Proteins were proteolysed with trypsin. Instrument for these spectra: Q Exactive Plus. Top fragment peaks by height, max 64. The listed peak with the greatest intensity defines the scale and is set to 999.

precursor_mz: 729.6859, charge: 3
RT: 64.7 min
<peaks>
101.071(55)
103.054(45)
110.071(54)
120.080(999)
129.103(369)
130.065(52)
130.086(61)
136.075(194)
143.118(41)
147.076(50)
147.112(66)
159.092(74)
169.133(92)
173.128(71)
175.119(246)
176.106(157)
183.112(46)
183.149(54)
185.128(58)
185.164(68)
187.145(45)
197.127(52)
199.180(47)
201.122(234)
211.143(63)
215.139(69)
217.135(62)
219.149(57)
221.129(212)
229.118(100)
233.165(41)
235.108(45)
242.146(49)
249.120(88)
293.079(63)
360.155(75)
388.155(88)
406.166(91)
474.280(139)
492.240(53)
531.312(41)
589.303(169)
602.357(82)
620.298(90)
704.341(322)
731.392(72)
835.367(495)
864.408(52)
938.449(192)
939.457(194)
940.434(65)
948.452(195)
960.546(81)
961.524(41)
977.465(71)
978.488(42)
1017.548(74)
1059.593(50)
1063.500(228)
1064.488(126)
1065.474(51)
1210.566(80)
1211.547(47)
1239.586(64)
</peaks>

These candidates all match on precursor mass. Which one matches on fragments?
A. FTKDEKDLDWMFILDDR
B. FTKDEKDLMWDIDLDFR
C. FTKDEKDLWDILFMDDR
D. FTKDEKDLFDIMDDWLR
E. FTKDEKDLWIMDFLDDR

Pick D, FTKDEKDLFDIMDDWLR.

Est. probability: 99%
Fragment annotation: 175.119 y1+, 474.280 y3+, 589.303 y4+, 704.341 y5+, 835.367 y6+, 948.452 y7+, 1063.500 y8+, 1210.566 y9+, 249.120 b2+, 492.240 b4+, 864.408 b7+, 1239.586 b10+, 620.298 b10++, 221.129 a2+, 201.122 internal DL-CO, 229.118 internal DL, 360.155 internal DIM, 120.080 immonium F, 159.092 immonium W